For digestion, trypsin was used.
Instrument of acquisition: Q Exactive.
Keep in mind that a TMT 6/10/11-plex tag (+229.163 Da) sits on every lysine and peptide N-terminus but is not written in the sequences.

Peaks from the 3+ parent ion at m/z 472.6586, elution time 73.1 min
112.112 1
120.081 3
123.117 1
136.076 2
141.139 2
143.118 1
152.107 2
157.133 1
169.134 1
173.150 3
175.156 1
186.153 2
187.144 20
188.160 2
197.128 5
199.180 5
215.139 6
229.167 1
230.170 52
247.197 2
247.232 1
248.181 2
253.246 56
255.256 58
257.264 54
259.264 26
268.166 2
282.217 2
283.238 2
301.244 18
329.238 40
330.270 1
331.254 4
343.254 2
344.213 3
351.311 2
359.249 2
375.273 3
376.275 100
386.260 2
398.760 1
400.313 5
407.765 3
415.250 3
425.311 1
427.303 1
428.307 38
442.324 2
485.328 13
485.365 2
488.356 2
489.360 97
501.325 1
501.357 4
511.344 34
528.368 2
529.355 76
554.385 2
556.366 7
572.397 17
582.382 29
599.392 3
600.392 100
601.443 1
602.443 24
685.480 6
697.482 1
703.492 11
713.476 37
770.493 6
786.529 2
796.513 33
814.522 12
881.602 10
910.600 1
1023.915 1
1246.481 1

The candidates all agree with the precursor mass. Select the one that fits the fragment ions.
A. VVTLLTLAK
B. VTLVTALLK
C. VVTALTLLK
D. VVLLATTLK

Answer: C
The b and y ion matches total 4 for A, 5 for B, 10 for C and 4 for D.

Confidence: confident
Peak labels: {"187.14": "int LT-CO", "197.13": "int LT-H2O", "215.14": "int LT", "230.17": "tag ion", "301.24": "a(1)", "329.24": "b(1)", "359.25": "y(1)-NH3", "376.28": "y(1)", "400.31": "a(2)", "428.31": "b(2)", "489.36": "y(2)", "501.36": "a(3)", "511.34": "b(3)-H2O", "529.36": "b(3)", "572.40": "a(4)", "582.38": "b(4)-H2O", "600.39": "b(4)", "602.44": "y(3)", "685.48": "y(4)-H2O", "703.49": "y(4)", "713.48": "b(5)", "786.53": "a(6)", "796.51": "b(6)-H2O", "814.52": "b(6)"}